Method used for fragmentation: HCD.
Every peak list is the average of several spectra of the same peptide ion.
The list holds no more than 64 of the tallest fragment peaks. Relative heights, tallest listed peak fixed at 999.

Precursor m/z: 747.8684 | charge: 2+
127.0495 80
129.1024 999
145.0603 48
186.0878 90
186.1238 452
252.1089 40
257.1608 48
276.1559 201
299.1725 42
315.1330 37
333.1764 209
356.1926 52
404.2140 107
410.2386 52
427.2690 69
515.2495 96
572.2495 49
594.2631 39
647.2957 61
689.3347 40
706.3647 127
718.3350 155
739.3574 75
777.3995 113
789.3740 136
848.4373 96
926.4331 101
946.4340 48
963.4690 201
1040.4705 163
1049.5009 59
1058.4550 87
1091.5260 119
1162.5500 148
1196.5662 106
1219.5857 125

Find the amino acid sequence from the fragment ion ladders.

The precursor, m/z 747.8684 with charge state 2+, has neutral mass 1493.722 Da.

y ions, from the C-terminus, starting at water plus a proton (19.018):
y2 276.1559: +257.1381 = tentatively E + K, or R + T, order unknown
y3 333.1764: +57.0205 = G
y4 404.2140: +71.0376 = A
y6 647.2957: +243.0817 = tentatively D + Q, or E + N, or G + W, order unknown
y7 718.3350: +71.0393 = A
y8 789.3740: +71.0390 = A
y9 926.4331: +137.0591 = H
y10 1040.4705: +114.0374 = N
y ion 1196.5662: +156.0957 = tentatively R, or G + V, order unknown
From the final y ion to the whole peptide (MH+): 298.16 = residues not identified by this step

For the b series, read from the N-terminus and start from a proton (1.007):
b ion 299.1725: +298.1652 = residues not identified by this step
b ion 356.1926: +57.0201 = G
b ion 706.3647: +350.1721 = residues not identified by this step
b ion 777.3995: +71.0348 = A
b ion 848.4373: +71.0378 = A
b ion 963.4690: +115.0317 = D
b ion 1091.5260: +128.0570 = Q
b ion 1162.5500: +71.0240 = A
b ion 1219.5857: +57.0357 = G
Taking water and the last b ion from MH+ leaves 257.13 = tentatively A + W, or E + K, or R + T, order unknown

Joining the ladders at b 356.1926 and y 1040.4705: 99.07 = V

That gives <gap 298.1652>GVNHAADQAG<gap 257.1381>; these steps do not settle the rest.

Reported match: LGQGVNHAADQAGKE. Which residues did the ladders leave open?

Gap 298.1652 -> LGQ (298.164)
Gap 257.1381 -> KE (257.138)
Whole peptide: calculated 1493.722 Da, measured 1493.722.

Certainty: 99%
Assigned peaks: 186.1238 int. GK; 333.1764 y3; 276.1559 y2; 963.4690 b10; 1040.4705 y10; 718.3350 y7; 1162.5500 b12; 789.3740 y8; 706.3647 b7; 1219.5857 b13; 1091.5260 b11; 777.3995 b8; 404.2140 y4; 1196.5662 y12; 926.4331 y9; 515.2495 y5-NH3; 848.4373 b9; 186.0878 int. GQ; 739.3574 parent-NH3++; 647.2957 y6; 356.1926 b4; 257.1608 int. AGK; 946.4340 b10-NH3; 299.1725 b3; 689.3347 b7-NH3; 252.1089 int. NH; 315.1330 int. ADQ